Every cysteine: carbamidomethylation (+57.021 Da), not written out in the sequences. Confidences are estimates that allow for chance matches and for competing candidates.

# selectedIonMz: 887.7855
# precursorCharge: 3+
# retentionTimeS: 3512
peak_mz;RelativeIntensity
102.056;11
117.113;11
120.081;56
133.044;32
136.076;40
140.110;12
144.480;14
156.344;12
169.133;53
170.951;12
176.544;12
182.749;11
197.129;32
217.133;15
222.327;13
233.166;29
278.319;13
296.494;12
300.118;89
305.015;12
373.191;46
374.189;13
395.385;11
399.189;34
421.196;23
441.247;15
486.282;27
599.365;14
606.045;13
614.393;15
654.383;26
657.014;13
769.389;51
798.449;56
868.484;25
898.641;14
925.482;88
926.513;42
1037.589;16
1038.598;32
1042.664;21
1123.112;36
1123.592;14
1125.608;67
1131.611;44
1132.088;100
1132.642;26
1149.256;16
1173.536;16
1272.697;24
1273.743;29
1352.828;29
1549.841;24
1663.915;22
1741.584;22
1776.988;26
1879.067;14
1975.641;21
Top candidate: SDPVPFQIINN(deam)YFSIGVDASIAHR
Match probability: 20%
Also possible: SDPVPFQIIN(deam)NYFSIGVDASIAHR (confidence 15%); SDPVPFQ(deam)IINNYFSIGVDASIAHR (confidence 10%); SDPVPFQIINNYFSIGVDASIAHR at M+1 (confidence 10%)
Annotated peaks, taking the likeliest candidate:
769.389 y7
925.482 y9
1125.608 y11
1132.088 y20^2+
300.118 b3
399.189 b4
441.247 int. PVPF
120.081 immonium F
136.076 immonium Y

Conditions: The sample analysed here came from Homo sapiens. Peptides were produced with trypsin as the protease. Fragmentation | HCD.